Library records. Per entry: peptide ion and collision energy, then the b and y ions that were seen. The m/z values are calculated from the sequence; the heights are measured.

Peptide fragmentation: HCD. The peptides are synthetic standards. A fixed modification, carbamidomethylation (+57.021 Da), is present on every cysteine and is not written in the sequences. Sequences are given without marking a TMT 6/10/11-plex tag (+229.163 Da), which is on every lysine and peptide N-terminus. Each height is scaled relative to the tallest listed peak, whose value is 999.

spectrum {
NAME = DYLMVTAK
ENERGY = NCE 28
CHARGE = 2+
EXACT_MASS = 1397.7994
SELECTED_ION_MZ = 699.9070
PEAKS
[345.197:849] b1
[376.276:500] y1
[447.313:410] y2
[508.260:729] b2
[548.361:839] y3
[621.345:969] b3
[647.429:589] y4
[752.385:999] b4
[778.469:699] y5
[851.453:669] b5
[891.553:340] y6
[952.501:300] b6
[1023.538:150] b7
[1054.617:370] y7
}

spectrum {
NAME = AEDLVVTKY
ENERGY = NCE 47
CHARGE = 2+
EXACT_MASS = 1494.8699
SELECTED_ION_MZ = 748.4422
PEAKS
[301.207:110] b1
[430.250:100] b2
[539.339:70] y2
[545.277:999] b3
[640.387:70] y3
[658.361:400] b4
[739.455:60] y4
[757.429:200] b5
[838.524:20] y5
[856.498:40] b6
[951.608:10] y6
}

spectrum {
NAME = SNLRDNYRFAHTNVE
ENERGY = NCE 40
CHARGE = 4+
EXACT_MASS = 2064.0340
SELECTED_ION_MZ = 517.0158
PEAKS
[148.060:340] y1
[247.129:132] y2
[317.202:44] b1
[350.719:77] b4^2
[408.232:241] b5^2
[416.893:165] b8^3
[431.245:143] b2
[465.254:121] b6^2
[465.916:121] b9^3
[489.595:714] b10^3
[535.281:999] b11^3
[544.329:55] b3
[546.785:55] b7^2
[568.964:165] b12^3
[606.978:889] b13^3
[624.836:33] b8^2
[698.370:33] b9^2
[733.889:77] b10^2
[802.418:22] b11^2
[817.905:11] y13^2
}

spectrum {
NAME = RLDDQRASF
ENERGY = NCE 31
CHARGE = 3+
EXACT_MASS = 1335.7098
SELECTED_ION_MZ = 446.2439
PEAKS
[166.086:360] y1
[193.639:60] b1^2
[253.118:170] y2
[307.695:879] b3^2
[365.208:999] b4^2
[429.238:120] b5^2
[480.257:60] y4
[499.355:20] b2
[507.288:20] b6^2
[608.315:789] y5
[723.342:380] y6
[729.409:60] b4
[838.369:60] y7
[857.468:20] b5
[951.453:50] y8
}